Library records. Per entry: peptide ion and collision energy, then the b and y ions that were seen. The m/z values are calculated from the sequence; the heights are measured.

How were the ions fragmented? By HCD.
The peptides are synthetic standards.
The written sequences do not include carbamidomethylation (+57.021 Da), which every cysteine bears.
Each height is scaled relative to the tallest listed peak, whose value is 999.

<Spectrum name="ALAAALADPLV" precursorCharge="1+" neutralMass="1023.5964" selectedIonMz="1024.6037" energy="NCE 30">
<mass_to_charge>185.1284 231.1703 256.1656 327.2027 328.2231 398.2398 443.2500 511.3239 582.3610 627.3712 697.3879 698.4083 794.4407 907.5247</mass_to_charge>
<y>110 40 400 589 380 999 120 490 130 30 120 20 10 20</y>
<ann>"b2" "y2" "b3" "b4" "y3" "b5" "y4" "b6" "b7" "y6" "b8" "y7" "b9" "b10"</ann>
</Spectrum>

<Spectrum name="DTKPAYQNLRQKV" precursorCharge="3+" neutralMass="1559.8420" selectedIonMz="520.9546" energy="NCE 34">
<mass_to_charge>118.0863 217.0819 246.1812 345.1768 374.2398 402.6980 443.2669 513.2667 524.7985 530.3409 560.3171 608.8435 643.4250 672.8909 676.3301 722.3888 723.4148 757.4679 885.5265 1048.5898 1119.6270</mass_to_charge>
<y>50 50 40 10 10 10 50 50 110 70 110 999 50 100 30 20 20 120 70 70 40</y>
<ann>"y1" "b2" "y2" "b3" "y3" "b7++" "y7++" "b5" "y8++" "y4" "y9++" "y10++" "y5" "y11++" "b6" "b12++" "y12++" "y6" "y7" "y8" "y9"</ann>
</Spectrum>

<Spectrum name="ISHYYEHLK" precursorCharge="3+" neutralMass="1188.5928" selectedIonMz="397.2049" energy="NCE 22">
<mass_to_charge>147.1128 199.1315 201.1234 260.1969 338.1823 397.2558 426.7162 465.7089 495.2456 522.2509 526.2984 538.7616 689.3617 852.4250 930.4105</mass_to_charge>
<y>30 20 40 30 20 40 40 50 250 10 30 999 60 130 20</y>
<ann>"y1" "y3++" "b2" "y2" "b3" "y3" "y6++" "b7++" "y7++" "b8++" "y4" "y8++" "y5" "y6" "b7"</ann>
</Spectrum>

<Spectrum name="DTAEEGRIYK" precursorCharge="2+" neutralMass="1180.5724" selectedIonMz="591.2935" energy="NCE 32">
<mass_to_charge>147.1128 217.0819 288.1190 310.1761 380.1670 383.2163 417.1616 423.2602 436.7090 447.7376 483.2562 533.7800 546.2042 579.3613 636.3828 759.3268 765.4254 872.4108 894.4680 965.5051 1035.4741</mass_to_charge>
<y>430 699 210 340 90 80 150 60 20 230 999 669 30 50 719 240 929 270 899 889 230</y>
<ann>"y1" "b2" "b3" "y2" "b7++" "y6++" "b4" "y3" "b8++" "y7++" "y8++" "y9++" "b5" "y4" "y5" "b7" "y6" "b8" "y7" "y8" "b9"</ann>
</Spectrum>

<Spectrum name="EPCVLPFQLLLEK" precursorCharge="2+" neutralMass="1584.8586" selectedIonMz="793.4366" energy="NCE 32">
<mass_to_charge>147.1128 276.1554 387.1333 389.2395 486.2017 494.2973 502.3235 550.8394 600.3735 615.4076 728.9153 743.4662 890.5346 987.5873 1100.6714 1199.7399 1359.7705</mass_to_charge>
<y>40 40 60 70 30 60 100 30 20 60 20 50 50 999 320 70 50</y>
<ann>"y1" "y2" "b3" "y3" "b4" "y8++" "y4" "y9++" "y10++" "y5" "y12++" "y6" "y7" "y8" "y9" "y10" "y11"</ann>
</Spectrum>